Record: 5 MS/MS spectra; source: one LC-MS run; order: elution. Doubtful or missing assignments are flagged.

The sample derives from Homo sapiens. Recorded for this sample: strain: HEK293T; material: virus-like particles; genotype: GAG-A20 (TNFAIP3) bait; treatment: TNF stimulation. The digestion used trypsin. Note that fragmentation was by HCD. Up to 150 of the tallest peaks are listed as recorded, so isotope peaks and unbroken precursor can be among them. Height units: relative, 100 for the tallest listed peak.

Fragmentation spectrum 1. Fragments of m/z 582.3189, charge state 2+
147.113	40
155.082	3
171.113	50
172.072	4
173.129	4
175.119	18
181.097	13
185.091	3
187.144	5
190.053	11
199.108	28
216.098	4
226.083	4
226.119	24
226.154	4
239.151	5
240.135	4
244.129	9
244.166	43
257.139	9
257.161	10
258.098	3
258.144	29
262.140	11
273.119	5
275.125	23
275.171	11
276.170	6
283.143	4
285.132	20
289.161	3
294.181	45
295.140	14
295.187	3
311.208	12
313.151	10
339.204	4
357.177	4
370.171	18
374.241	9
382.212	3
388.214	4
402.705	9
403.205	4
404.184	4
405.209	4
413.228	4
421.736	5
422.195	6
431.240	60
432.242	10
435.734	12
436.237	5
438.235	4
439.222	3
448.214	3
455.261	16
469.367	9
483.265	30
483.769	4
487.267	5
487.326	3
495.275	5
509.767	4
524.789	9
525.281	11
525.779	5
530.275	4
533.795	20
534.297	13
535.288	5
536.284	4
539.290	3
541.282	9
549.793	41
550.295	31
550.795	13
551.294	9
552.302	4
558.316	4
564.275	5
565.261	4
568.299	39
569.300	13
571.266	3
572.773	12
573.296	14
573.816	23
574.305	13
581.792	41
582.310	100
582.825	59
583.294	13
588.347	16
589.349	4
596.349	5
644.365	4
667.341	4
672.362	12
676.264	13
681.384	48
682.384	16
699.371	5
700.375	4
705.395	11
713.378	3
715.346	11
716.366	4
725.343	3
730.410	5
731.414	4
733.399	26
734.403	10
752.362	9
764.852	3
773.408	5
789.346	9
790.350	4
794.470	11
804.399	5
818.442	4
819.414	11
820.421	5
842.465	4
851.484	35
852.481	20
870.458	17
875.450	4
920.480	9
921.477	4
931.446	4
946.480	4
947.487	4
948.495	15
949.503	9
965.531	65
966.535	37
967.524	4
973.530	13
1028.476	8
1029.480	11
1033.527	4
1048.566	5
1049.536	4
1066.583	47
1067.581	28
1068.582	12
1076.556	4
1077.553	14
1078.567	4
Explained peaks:
  147.11 y1 +K
  294.18 y2 +F
  431.24 y3 +H
  568.30 y4 +H
  681.38 y5 +I
  794.47 y6 +I
  851.48 y7 +G
  965.53 y8 +N
  1066.58 y9 +T
  533.80 y9++
  199.11 b2 +PT
  313.15 b3 +N
  370.17 b4 +G
  733.40 b7 +IIH
  870.46 b8 +H
  435.73 b8++
  276.17 y2-H2O
  413.23 y3-H2O
  1048.57 y9-H2O
  524.79 y9-H2O++
  525.28 y9-NH3++
  181.10 b2-H2O
  295.14 b3-H2O
  716.37 b7-NH3
  171.11 a2
  842.47 a8
  172.07 internal-NG
  216.10 internal-TN
  273.12 internal-TNG
  275.13 internal-HH
  422.20 internal-HHF
  295.19 y2 13C
  432.24 y3 13C
  436.24 b8++ 13C
  525.78 y9-NH3++ 13C
  534.30 y9++ 13C
  569.30 y4 13C
  682.38 y5 13C
  734.40 b7 13C
  852.48 y7 13C
  966.54 y8 13C
  1067.58 y9 13C
  1068.58 y9 13C2
Best candidate: PTNGIIHHFK (very high)
Modified residues: none
Precursor mass error: -1.3 ppm
From protein: Tumor necrosis factor alpha-induced protein 3 (TNFAIP3, P21580)
Order not fixed by the main ion series: none

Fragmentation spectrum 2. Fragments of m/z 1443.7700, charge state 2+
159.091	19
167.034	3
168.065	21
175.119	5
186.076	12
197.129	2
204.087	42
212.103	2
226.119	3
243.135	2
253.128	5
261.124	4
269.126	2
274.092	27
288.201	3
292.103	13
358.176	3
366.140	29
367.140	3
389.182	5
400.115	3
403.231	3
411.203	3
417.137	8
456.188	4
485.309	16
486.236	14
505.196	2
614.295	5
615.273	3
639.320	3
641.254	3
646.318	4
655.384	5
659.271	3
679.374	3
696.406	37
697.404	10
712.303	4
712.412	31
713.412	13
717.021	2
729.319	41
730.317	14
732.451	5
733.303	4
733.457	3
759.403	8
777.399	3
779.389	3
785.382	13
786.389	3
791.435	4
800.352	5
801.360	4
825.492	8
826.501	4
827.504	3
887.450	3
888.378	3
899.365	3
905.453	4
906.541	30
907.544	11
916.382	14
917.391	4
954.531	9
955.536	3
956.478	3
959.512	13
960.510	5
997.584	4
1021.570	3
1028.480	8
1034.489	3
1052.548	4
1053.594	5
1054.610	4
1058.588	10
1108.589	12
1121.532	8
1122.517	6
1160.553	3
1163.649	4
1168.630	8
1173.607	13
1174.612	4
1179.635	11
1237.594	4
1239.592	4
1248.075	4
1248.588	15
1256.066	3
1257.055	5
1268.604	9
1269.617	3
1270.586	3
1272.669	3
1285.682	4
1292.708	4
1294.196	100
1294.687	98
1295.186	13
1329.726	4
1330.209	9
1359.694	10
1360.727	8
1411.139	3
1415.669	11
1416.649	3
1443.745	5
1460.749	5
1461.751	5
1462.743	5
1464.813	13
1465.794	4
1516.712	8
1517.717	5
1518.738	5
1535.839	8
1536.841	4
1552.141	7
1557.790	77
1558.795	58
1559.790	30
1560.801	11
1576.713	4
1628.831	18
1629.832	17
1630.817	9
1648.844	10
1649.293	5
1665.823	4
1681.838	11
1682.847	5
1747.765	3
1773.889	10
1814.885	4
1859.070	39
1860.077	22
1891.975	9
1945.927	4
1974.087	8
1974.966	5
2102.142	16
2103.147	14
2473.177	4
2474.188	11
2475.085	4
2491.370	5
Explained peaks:
  485.31 y4
  696.41 y6 +PN
  906.54 y8 +PI
  1021.57 y9 +D
  1108.59 y10 +S
  1179.64 y11 +A
  1292.71 y12 +L
  1464.81 y14 +TA
  1535.84 y15 +A
  1859.07 y18 +PIL
  1974.09 y19 +D
  2102.14 y21 +GA
  1294.20 y25++
  1329.73 y26++ +A
  785.38 b7
  1028.48 b10 +GAD
  679.37 y6-NH3
  1285.68 y25-NH3++
  639.32 b6-H2O
  358.18 internal-PPY
  389.18 internal-PYQ
  486.24 internal-PPYQ
  614.30 internal-PPYQGA
  697.40 y6 13C
  786.39 b7 13C
  907.54 y8 13C
  1294.69 y25++ 13C
  1295.19 y25++ 13C2
  1536.84 y15 13C
  1860.08 y18 13C
  2103.15 y21 13C
Best candidate: EVAPPYQGADPILATALASDPIPNPLQK (high)
Modified residues: none
Precursor mass error: +2.8 ppm
From protein: Tumor necrosis factor receptor superfamily member 1A (TNFRSF1A, P19438)
Order not fixed by the main ion series: E1-V2, P4-Q7, G8-A9, P11-L13, T15-A16, P21-I22, P23-N24, P25-K28

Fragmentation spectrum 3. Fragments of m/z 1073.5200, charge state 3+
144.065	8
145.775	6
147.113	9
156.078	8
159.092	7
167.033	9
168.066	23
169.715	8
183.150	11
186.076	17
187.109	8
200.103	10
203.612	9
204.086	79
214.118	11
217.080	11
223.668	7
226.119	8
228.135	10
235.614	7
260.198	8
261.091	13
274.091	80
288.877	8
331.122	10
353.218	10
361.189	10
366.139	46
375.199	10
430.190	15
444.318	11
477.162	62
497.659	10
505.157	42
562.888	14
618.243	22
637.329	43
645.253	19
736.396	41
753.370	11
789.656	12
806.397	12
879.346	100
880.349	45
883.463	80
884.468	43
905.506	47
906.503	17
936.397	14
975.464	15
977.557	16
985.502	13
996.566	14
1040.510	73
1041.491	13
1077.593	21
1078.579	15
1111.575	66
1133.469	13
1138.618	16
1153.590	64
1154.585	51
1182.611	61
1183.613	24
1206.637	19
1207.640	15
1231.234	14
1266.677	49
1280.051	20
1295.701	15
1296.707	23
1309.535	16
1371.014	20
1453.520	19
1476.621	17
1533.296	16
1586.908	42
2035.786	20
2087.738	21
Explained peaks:
  147.11 y1 +K
  637.33 y5
  736.40 y6 +V
  883.46 y7 +F
  996.57 y8 +L
  1111.58 y9 +D
  1182.61 y10 +A
  1295.70 y11 +L
  217.08 b2 +SE
  477.16 b4 +ME
  645.25 b6-H2O
  361.19 internal-FVN
  884.47 y7 13C
  1183.61 y10 13C
  1296.71 y11 13C
Best candidate: SEMESVLAQLDNYGQQELADLFVNYNVK selected as M+1 (high)
Modified residues: none
From protein: Glycine--tRNA ligase (GARS1, P41250)
Order not fixed by the main ion series: S1-E2, M3-E4, S5-E17, N24-V27

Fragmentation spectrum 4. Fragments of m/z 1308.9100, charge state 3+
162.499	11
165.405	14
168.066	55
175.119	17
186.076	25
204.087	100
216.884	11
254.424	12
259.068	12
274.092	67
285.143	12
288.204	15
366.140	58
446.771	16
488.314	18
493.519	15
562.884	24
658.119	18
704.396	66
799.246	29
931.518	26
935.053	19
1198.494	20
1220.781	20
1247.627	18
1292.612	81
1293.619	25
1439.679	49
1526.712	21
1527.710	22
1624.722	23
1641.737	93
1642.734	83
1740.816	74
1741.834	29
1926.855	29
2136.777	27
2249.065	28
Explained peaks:
  175.12 y1 +R
  288.20 y2 +L
  488.31 y4 +SL
  704.40 y6 +SE
  931.52 y8 +NL
  1292.61 y11 +DDM
  1439.68 y12 +F
  1526.71 y13 +S
  1641.74 y14 +D
  1740.82 y15 +V
  1624.72 y14-NH3
  1293.62 y11 13C
  1527.71 y13 13C
  1642.73 y14 13C
  1741.83 y15 13C
Best candidate: DN[Deamidated]GPDGMEPEGVIESNWNEIVDSFDDMNLSESLLR (moderate); or DNGPDGMEPEGVIESNWNEIVDSFDDMNLSESLLR selected as M+1 (very low); or DNGPDGMEPEGVIESN[Deamidated]WNEIVDSFDDMNLSESLLR (very low); or DNGPDGMEPEGVIESNWN[Deamidated]EIVDSFDDMNLSESLLR (very low)
From protein: Eukaryotic initiation factor 4A-I (EIF4A1, P60842)

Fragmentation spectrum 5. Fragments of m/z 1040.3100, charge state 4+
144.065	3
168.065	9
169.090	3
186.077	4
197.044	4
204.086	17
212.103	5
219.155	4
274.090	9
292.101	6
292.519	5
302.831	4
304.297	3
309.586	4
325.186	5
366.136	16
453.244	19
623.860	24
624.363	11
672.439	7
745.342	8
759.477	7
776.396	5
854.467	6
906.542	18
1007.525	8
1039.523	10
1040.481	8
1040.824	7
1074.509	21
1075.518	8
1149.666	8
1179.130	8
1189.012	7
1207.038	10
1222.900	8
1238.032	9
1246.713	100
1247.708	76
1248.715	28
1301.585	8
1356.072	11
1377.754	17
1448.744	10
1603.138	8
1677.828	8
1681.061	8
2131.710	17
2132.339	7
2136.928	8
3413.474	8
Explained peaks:
  672.44 y6
  759.48 y7 +S
  906.54 y8 +F
  1149.67 y11 +SGV
  1246.71 y12 +P
  623.86 y12++
  1377.75 y13 +M
  1074.51 b10
  212.10 internal-PN
  325.19 internal-PNL
  453.24 internal-PNLQ
  624.36 y12++ 13C
  1075.52 b10 13C
  1247.71 y12 13C
  1248.72 y12 13C2
Best candidate: EIQSGTFDPVPNLQLLFLNNNLLQAMPSGVFSGLTLLR selected as M+1 (low); or EIQSGTFDPVPN[Deamidated]LQLLFLNNNLLQAMPSGVFSGLTLLR (very low)